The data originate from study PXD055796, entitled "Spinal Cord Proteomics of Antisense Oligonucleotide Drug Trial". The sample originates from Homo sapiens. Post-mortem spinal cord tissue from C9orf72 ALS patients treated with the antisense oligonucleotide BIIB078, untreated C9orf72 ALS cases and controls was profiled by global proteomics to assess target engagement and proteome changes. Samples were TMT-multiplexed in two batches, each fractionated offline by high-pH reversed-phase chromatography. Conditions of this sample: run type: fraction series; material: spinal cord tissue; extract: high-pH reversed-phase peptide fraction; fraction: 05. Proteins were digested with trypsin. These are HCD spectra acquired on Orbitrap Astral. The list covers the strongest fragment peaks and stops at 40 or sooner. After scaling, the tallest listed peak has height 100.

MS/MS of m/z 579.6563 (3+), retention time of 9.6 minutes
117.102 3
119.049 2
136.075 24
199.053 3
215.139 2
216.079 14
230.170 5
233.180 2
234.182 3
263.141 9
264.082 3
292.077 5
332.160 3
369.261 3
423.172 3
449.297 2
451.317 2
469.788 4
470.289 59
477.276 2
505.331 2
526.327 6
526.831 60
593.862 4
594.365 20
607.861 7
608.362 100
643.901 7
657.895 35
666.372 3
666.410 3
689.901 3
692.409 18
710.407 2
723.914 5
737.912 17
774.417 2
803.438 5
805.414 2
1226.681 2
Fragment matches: 263.141 -> y(2), 423.172 -> y(3), 369.261 -> b(1)++, 470.289 -> b(3)++, 526.831 -> b(4)++, 608.362 -> b(5)++, 657.895 -> b(6)++, 737.912 -> b(7)++, 803.438 -> b(8)++, 264.082 -> int. C(cam)M-CO, 292.077 -> int. C(cam)M, 136.075 -> immonium Y
First choice: (tmtpro)-K(tmtpro)SDIYVC(cam)MI - 0.99
Chemical formula: C65[13C]14H131N13[15N]4O21S2; Calculated monoisotopic mass: 1735.9498 Da; Mass error: -1.6 ppm; Matched intensity: 71%; Precursor neutral mass: 1735.947 Da; Cleavage: one end was not made by the enzyme; Order not fixed by the main ion series: S2-D3